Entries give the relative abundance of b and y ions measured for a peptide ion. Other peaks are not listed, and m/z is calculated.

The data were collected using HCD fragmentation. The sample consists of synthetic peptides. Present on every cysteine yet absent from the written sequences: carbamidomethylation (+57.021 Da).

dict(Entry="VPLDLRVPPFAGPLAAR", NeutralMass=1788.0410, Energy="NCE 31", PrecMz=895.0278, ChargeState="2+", mz_array=[175.119, 197.128, 246.156, 425.239, 626.370, 631.866, 682.912, 694.425, 736.935, 740.425, 793.493, 845.494, 996.562, 1095.631, 1205.704, 1262.726], intensity_array=[80, 12, 7, 10, 28, 9, 999, 42, 8, 32, 42, 26, 199, 46, 12, 12], annotation=["y1", "b2", "y2", "b4", "y12²⁺", "b12²⁺", "y13²⁺", "b6", "b14²⁺", "y14²⁺", "b7", "y16²⁺", "y10", "y11", "b11", "b12"])

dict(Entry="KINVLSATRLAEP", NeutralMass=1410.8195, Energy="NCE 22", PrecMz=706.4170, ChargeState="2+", mz_array=[116.071, 242.186, 245.113, 316.150, 356.229, 455.298, 492.303, 548.846, 568.382, 584.364, 585.336, 648.885, 655.414, 686.383, 726.451, 757.420, 827.499, 844.452, 957.536, 983.600, 1056.605, 1096.684, 1167.721, 1170.648, 1283.732, 1296.763], intensity_array=[59, 27, 21, 8, 12, 50, 10, 18, 71, 83, 14, 999, 14, 32, 23, 24, 8, 100, 93, 9, 21, 11, 44, 60, 32, 30], annotation=["y1", "b2", "y2", "y3", "b3", "b4", "b9²⁺", "b10²⁺", "b5", "b11²⁺", "y5", "b12²⁺", "b6", "y6", "b7", "y7", "b8", "y8", "y9", "b9", "y10", "b10", "b11", "y11", "y12", "b12"])

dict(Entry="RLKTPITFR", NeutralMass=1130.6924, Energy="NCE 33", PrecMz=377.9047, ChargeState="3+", mz_array=[175.119, 250.171, 270.192, 298.698, 317.190, 322.187, 355.240, 398.287, 423.235, 499.335, 536.319, 633.372, 709.472, 734.420], intensity_array=[273, 121, 98, 91, 178, 121, 8, 454, 999, 110, 481, 453, 7, 12], annotation=["y1", "b4²⁺", "b2", "b5²⁺", "y5²⁺", "y2", "b6²⁺", "b3", "y3", "b4", "y4", "y5", "b6", "y6"])

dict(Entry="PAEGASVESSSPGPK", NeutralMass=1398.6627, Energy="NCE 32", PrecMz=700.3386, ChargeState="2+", mz_array=[147.113, 169.097, 244.166, 298.140, 301.187, 355.161, 398.240, 426.198, 485.272, 513.230, 523.262, 551.772, 572.304, 612.299, 616.294, 651.812, 659.336, 741.341, 788.378, 828.373, 887.447, 974.479, 1002.437, 1045.516, 1102.537, 1231.580, 1302.617], intensity_array=[17, 999, 134, 671, 73, 277, 780, 412, 167, 141, 58, 13, 154, 48, 36, 26, 450, 50, 783, 12, 429, 930, 13, 234, 700, 619, 344], annotation=["y1", "b2", "y2", "b3", "y3", "b4", "y4", "b5", "y5", "b6", "y11²⁺", "y12²⁺", "y6", "b7", "y13²⁺", "y14²⁺", "y7", "b8", "y8", "b9", "y9", "y10", "b11", "y11", "y12", "y13", "y14"])

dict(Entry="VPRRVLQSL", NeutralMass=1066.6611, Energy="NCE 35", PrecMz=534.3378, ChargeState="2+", mz_array=[132.102, 197.128, 219.134, 255.169, 347.193, 353.230, 361.245, 425.275, 436.277, 460.277, 468.791, 484.804, 509.331, 715.446], intensity_array=[526, 80, 999, 294, 194, 254, 414, 595, 165, 325, 564, 969, 101, 298], annotation=["y1", "b2", "y2", "b4²⁺", "y3", "b3", "b6²⁺", "b7²⁺", "y7²⁺", "y4", "b8²⁺", "y8²⁺", "b4", "y6"])

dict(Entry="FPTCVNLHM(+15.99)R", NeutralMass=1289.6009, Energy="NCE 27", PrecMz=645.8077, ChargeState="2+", mz_array=[175.119, 245.128, 322.154, 459.213, 523.747, 572.273, 686.340, 785.409, 945.439, 1046.487], intensity_array=[98, 115, 55, 80, 229, 999, 66, 76, 183, 187], annotation=["y1", "b2", "y2", "y3", "y8²⁺", "y9²⁺", "y5", "y6", "y7", "y8"])

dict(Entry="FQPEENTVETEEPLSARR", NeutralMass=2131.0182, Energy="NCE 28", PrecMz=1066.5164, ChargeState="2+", mz_array=[175.119, 276.134, 694.362, 699.426, 751.384, 815.905, 828.469, 928.953, 992.982, 1074.474, 1304.564, 1433.607], intensity_array=[221, 155, 45, 466, 415, 366, 224, 999, 129, 127, 47, 54], annotation=["y1", "b2", "y12²⁺", "y6", "y13²⁺", "y14²⁺", "y7", "y16²⁺", "y17²⁺", "b9", "b11", "b12"])

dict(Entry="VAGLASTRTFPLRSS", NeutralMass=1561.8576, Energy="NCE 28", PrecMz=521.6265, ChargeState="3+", mz_array=[106.050, 171.113, 193.082, 228.134, 280.164, 341.218, 349.183, 378.722, 412.255, 429.246, 462.267, 482.272, 499.287, 532.796, 559.320, 576.312, 611.831, 668.373, 696.883, 706.388, 732.402, 807.436, 857.484, 1004.552], intensity_array=[2, 140, 1, 59, 7, 14, 2, 2, 4, 3, 2, 2, 2, 13, 27, 89, 294, 55, 999, 4, 553, 4, 2, 2], annotation=["y1", "b2", "y2", "b3", "y5²⁺", "b4", "y3", "b8²⁺", "b5", "b9²⁺", "y4", "y8²⁺", "b6", "y9²⁺", "y5", "y10²⁺", "y11²⁺", "y12²⁺", "y13²⁺", "y6", "y14²⁺", "y7", "b9", "b10"])

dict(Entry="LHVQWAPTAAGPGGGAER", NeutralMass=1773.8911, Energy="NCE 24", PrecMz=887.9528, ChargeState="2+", mz_array=[175.119, 251.150, 350.219, 478.277, 643.316, 664.357, 700.337, 735.394, 771.374, 831.411, 1004.531, 1040.512, 1075.568, 1111.549, 1297.628, 1425.687, 1524.755], intensity_array=[70, 332, 423, 195, 84, 298, 128, 646, 67, 168, 93, 999, 103, 479, 334, 304, 265], annotation=["y1", "b2", "b3", "b4", "y7", "b5", "y8", "b6", "y9", "y17²⁺", "b9", "y12", "b10", "y13", "y14", "y15", "y16"])

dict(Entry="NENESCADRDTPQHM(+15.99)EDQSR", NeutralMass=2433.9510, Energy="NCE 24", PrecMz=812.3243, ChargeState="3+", mz_array=[175.119, 244.093, 358.136, 390.210, 459.690, 487.178, 505.237, 572.246, 622.770, 634.279, 646.744, 758.334, 781.315, 815.847, 827.829, 851.366, 901.347, 918.373, 920.305, 931.381, 965.868, 974.897, 1023.382, 1039.419, 1046.432, 1087.411, 1096.440, 1130.927, 1143.485, 1191.433, 1292.481, 1517.592], intensity_array=[46, 252, 70, 251, 162, 175, 54, 538, 999, 68, 57, 281, 171, 88, 193, 75, 56, 175, 52, 125, 78, 520, 239, 301, 37, 30, 559, 38, 75, 557, 188, 50], annotation=["y1", "b2", "b3", "y3", "y7²⁺", "b4", "y4", "y9²⁺", "y10²⁺", "y5", "b11²⁺", "y12²⁺", "y6", "y13²⁺", "b14²⁺", "y14²⁺", "b15²⁺", "y7", "b8", "y15²⁺", "b16²⁺", "y16²⁺", "b17²⁺", "y17²⁺", "y8", "b18²⁺", "y18²⁺", "b19²⁺", "y9", "b10", "b11", "b13"])